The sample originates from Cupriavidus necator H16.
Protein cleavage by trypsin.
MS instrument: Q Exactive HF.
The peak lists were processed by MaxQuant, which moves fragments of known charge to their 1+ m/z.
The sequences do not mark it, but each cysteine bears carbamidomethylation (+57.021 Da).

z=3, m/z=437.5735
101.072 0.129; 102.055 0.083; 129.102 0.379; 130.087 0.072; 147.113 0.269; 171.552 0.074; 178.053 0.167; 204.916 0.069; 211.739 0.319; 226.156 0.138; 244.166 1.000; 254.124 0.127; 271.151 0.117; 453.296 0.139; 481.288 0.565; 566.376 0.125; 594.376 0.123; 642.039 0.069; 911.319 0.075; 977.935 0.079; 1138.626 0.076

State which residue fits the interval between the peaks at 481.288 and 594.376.
A difference of 113.088 is observed; it matches leucine or isoleucine (L/I), residue mass 113.084.

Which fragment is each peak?
| m/z | ion |
|---|---|
| 147.11 | y1 |
| 244.17 | y2 |
| 271.15 | b2 |
| 481.29 | b4 |
| 594.38 | b5 |
| 129.10 | y1-H2O |
| 130.09 | y1-NH3 |
| 226.16 | y2-H2O |
| 254.12 | b2-NH3 |
| 453.30 | a4 |
| 566.38 | a5 |
| 101.07 | imm(Q) |
| 102.06 | imm(E) |

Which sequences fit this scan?
NRPLLQTEDPK 0.99

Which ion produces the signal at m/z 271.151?
mz=271.151; ion=b2; description=the first 2 residues (NR), charge 1+

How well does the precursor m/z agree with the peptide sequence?
The mass error is -0.3 ppm, as the calculated m/z is 437.5736.